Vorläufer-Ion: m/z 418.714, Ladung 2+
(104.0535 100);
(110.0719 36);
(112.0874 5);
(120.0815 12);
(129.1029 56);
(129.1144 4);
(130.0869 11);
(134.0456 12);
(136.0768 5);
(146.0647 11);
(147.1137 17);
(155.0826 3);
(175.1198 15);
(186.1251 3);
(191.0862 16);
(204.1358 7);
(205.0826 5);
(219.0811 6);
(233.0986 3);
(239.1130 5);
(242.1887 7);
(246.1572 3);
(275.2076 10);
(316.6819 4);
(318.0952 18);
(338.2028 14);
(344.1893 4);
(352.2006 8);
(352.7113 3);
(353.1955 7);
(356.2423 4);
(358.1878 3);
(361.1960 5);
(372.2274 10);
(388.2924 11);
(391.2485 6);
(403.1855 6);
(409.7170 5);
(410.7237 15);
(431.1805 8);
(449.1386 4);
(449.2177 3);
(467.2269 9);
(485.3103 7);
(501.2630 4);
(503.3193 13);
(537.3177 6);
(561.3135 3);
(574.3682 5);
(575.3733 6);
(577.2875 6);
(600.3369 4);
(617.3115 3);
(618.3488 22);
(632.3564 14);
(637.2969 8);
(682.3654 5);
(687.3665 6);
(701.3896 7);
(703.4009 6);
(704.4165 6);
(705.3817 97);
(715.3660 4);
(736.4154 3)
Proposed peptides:
- MSDDLKK, probability 99%
Modified residues: none
Explained intensity: 58%
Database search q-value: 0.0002
Protein: FCD domain protein (DEACI_0475, A0A8S0XD87)
Neutral mass: 835.413 Da
Order not shown by the fragments: none
Fragment assignments:
ion	m/z
immonium M	104.0535
y1-H2O	129.1029
y1-NH3	130.0869
y1	147.1137
a2	191.0862
b2	219.0811
internal LK	242.1887
y2	275.2076
internal SDD	318.0952
y6-H2O++	344.1893
y6++	353.1955
y3	388.2924
p-H2O++	409.7170
internal SDDL	431.1805
b4	449.1386
y4-H2O	485.3103
y4	503.3193
y5-H2O	600.3369
y5	618.3488
y6-H2O	687.3665
y6	705.3817

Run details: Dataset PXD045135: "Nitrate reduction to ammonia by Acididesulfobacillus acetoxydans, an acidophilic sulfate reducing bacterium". The sample comes from Acididesulfobacillus acetoxydans. Sample conditions: strain: DSM 29876; material: cells; medium: anoxic basal medium with glycerol and yeast extract; time: mid-exponential phase; treatment: nitrate as electron acceptor (20 mM nitrate). Enzyme used for proteolysis: trypsin. Precursors were fragmented using HCD; instrument: Orbitrap Exploris 480.